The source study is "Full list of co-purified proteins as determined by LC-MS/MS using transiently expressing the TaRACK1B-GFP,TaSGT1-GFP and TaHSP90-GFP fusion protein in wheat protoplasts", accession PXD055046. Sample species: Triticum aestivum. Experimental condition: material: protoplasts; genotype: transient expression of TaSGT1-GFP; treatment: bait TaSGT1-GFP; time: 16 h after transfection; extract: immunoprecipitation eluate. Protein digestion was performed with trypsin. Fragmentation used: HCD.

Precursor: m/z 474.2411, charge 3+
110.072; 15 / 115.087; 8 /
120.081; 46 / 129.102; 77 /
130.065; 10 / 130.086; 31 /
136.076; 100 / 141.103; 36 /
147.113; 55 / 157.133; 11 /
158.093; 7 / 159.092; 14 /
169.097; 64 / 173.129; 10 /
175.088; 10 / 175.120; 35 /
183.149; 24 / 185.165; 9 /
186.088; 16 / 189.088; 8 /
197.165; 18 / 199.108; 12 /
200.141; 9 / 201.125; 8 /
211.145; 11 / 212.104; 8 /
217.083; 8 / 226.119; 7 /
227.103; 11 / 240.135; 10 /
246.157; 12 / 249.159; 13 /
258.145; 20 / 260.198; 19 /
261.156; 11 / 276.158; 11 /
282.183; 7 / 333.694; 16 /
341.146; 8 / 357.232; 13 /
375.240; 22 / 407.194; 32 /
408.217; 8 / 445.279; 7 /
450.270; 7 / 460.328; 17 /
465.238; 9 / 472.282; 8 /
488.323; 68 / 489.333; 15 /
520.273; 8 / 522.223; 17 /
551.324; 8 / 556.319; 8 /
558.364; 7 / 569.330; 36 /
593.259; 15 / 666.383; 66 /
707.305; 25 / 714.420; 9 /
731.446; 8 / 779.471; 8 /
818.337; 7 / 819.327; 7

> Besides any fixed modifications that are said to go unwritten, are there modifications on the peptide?
No, there is none to report.

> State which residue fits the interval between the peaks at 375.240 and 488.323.
With a residue mass of 113.084, leucine or isoleucine (L/I) matches the gap of 113.083.

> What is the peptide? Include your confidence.
KFVLPENADMEK
Chance of being right: 99%

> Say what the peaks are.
{"imm F": 120.08, "y1-H2O": 129.10, "y1-NH3": 130.09, "y1": 147.11, "y2-H2O": 258.15, "y2": 276.16, "internal-PEN": 341.15, "b3-H2O": 357.23, "b3": 375.24, "y3": 407.19, "a4": 460.33, "b4": 488.32, "y4": 522.22, "y5": 593.26, "y6": 707.31, "b6": 714.42, "y7-H2O": 818.34, "y7-NH3": 819.33}

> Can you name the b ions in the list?
b3, b4 and b6.

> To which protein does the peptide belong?
SHSP domain-containing protein (TRAES_3BF066700060CFD_c1, A0A077RX60), residues 115 to 126 (not unique: other genes encoding it, 17).

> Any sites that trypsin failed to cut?
1 skipped, after K1.